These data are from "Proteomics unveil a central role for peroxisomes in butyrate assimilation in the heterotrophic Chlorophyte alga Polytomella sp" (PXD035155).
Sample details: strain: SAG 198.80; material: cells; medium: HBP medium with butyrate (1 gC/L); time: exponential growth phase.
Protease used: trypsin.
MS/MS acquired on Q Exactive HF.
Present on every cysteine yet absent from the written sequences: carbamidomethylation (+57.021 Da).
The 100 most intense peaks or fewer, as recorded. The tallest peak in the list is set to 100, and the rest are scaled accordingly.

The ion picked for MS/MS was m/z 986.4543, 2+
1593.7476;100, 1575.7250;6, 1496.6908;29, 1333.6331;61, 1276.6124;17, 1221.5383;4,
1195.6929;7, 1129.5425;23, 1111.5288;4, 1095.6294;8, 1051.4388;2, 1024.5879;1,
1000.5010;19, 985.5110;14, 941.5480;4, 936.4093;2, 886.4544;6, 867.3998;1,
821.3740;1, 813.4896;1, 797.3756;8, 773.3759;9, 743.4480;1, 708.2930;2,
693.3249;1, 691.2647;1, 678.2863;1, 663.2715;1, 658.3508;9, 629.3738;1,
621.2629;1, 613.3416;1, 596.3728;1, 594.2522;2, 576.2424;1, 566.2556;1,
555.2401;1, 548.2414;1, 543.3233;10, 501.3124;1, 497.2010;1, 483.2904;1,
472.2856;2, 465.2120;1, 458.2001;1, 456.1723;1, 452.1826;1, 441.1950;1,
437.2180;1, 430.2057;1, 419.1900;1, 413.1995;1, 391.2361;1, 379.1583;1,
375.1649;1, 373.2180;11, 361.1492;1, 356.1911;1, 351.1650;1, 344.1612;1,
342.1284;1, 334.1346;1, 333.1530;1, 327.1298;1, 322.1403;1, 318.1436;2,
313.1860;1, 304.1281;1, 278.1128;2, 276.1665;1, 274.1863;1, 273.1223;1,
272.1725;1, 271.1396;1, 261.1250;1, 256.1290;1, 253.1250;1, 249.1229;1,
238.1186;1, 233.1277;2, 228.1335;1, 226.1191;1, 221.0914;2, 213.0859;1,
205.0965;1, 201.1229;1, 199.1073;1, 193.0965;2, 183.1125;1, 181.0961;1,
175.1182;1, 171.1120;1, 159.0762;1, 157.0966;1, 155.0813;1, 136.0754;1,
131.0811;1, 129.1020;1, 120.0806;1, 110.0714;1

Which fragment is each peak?
175.1182	y1
276.1665	y2
373.2180	y3
472.2856	y4
543.3233	y5
658.3508	y6
773.3759	y7
886.4544	y8
1000.5010	y9
1129.5425	y10
1276.6124	y11
1333.6331	y12
1496.6908	y13
1593.7476	y14
797.3756	y14++
221.0914	b2
278.1128	b3
379.1583	b4
356.1911	y3-NH3
1111.5288	y10-H2O
1575.7250	y14-H2O
867.3998	y16-H2O++
361.1492	b4-H2O
458.2001	b5-H2O
621.2629	b6-H2O
678.2863	b7-H2O
193.0965	a2
351.1650	a4
131.0811	internal GT-CO
159.0762	internal GT
171.1120	internal AV
181.0961	internal TP-H2O
199.1073	internal TP
205.0965	internal GF
228.1335	internal NL
238.1186	internal GTP-H2O
256.1290	internal GTP
304.1281	internal YGT-H2O
318.1436	internal PYG
322.1403	internal YGT
419.1900	internal YGTP
465.2120	internal PYGF
497.2010	internal YGFE
594.2522	internal PYGFE
708.2930	internal PYGFEN
120.0806	Imm-F
136.0754	Imm-Y

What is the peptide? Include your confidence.
* GYGTPYGFENLDDAVPTR (confidence 99%)

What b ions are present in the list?
b2, b3 and b4.

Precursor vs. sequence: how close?
The error is -3.5 ppm relative to the theoretical m/z of 986.4578.

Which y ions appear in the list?
y1, y2, y3, y4, y5, y6, y7, y8, y9, y10, y11, y12, y13 and y14.